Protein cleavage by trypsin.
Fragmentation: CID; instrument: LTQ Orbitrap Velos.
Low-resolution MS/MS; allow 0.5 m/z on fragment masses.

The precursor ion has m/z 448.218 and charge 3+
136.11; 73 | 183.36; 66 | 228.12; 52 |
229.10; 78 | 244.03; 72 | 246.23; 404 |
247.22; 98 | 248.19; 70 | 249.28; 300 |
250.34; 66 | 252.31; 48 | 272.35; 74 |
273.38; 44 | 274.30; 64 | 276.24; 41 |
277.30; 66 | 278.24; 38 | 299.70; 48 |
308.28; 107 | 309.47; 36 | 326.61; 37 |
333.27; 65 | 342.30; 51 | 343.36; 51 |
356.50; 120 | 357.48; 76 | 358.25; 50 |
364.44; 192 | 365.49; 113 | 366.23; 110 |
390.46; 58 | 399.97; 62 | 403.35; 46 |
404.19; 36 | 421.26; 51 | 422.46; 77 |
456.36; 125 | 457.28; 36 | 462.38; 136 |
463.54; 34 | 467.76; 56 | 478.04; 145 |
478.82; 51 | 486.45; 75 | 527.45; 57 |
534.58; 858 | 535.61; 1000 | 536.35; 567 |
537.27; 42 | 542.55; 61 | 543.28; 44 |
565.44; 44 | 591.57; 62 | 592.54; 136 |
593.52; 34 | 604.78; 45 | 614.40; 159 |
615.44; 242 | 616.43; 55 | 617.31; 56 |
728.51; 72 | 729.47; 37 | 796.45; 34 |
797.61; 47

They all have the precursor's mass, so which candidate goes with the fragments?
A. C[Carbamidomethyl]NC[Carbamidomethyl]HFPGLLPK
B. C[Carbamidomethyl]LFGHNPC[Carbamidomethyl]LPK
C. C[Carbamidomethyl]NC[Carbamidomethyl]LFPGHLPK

Answer: B

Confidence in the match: 0.99
Fragment matches:
| m/z | ion |
|---|---|
| 614.40 | y5 |
| 728.51 | y6 |
| 535.61 | y9 2+ |
| 274.30 | b2 |
| 421.26 | b3 |
| 615.44 | b5 |
| 246.23 | a2 |
| 356.50 | b6-H2O 2+ or y6-NH3 2+ |
| 616.43 | b5 13C |